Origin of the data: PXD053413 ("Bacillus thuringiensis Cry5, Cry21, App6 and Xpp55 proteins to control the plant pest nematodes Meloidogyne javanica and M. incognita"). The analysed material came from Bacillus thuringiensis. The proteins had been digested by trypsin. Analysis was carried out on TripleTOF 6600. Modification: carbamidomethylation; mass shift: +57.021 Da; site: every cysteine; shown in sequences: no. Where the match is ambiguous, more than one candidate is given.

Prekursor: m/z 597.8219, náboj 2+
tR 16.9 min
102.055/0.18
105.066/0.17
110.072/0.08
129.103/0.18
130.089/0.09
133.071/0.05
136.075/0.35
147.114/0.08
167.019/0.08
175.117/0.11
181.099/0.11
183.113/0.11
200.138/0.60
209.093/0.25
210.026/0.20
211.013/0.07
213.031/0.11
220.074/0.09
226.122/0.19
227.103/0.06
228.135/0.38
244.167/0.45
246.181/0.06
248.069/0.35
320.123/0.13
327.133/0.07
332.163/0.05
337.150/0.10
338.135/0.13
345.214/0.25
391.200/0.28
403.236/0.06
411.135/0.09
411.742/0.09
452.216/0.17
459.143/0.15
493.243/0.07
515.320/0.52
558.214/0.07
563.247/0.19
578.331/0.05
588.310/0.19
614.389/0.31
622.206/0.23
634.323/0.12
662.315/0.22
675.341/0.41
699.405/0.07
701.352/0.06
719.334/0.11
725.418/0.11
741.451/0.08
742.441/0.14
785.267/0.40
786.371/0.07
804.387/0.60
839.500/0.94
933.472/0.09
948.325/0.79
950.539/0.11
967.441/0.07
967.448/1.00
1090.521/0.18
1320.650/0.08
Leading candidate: EPEPQVGLTPK [0.99]
Chemical formula: C53H87N13O18 | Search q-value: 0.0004
Fragment ions:
102.055/0.18 = a(1)
105.066/0.17 = ?
110.072/0.08 = ?
129.103/0.18 = y(1)-H2O
130.089/0.09 = ?
133.071/0.05 = ?
136.075/0.35 = ?
147.114/0.08 = y(1)
167.019/0.08 = ?
175.117/0.11 = ?
181.099/0.11 = ?
183.113/0.11 = ?
200.138/0.60 = ?
209.093/0.25 = b(2)-H2O
210.026/0.20 = ?
211.013/0.07 = ?
213.031/0.11 = ?
220.074/0.09 = ?
226.122/0.19 = ?
227.103/0.06 = b(2)
228.135/0.38 = ?
244.167/0.45 = y(2)
246.181/0.06 = ?
248.069/0.35 = ?
320.123/0.13 = ?
327.133/0.07 = ?
332.163/0.05 = ?
337.150/0.10 = ?
338.135/0.13 = b(3)-H2O
345.214/0.25 = y(3)
391.200/0.28 = ?
403.236/0.06 = ?
411.135/0.09 = ?
411.742/0.09 = y(8)-NH3++
452.216/0.17 = internal-PEPQ
459.143/0.15 = ?
493.243/0.07 = ?
515.320/0.52 = y(5)
558.214/0.07 = ?
563.247/0.19 = b(5)-H2O
578.331/0.05 = ?
588.310/0.19 = ?
614.389/0.31 = y(6)
622.206/0.23 = ?
634.323/0.12 = ?
662.315/0.22 = b(6)-H2O
675.341/0.41 = ?
699.405/0.07 = ?
701.352/0.06 = ?
719.334/0.11 = b(7)-H2O
725.418/0.11 = y(7)-NH3
741.451/0.08 = ?
742.441/0.14 = y(7)
785.267/0.40 = ?
786.371/0.07 = ?
804.387/0.60 = ?
839.500/0.94 = y(8)
933.472/0.09 = b(9)-H2O
948.325/0.79 = ?
950.539/0.11 = y(9)-H2O
967.441/0.07 = ?
967.448/1.00 = ?
1090.521/0.18 = ?
1320.650/0.08 = ?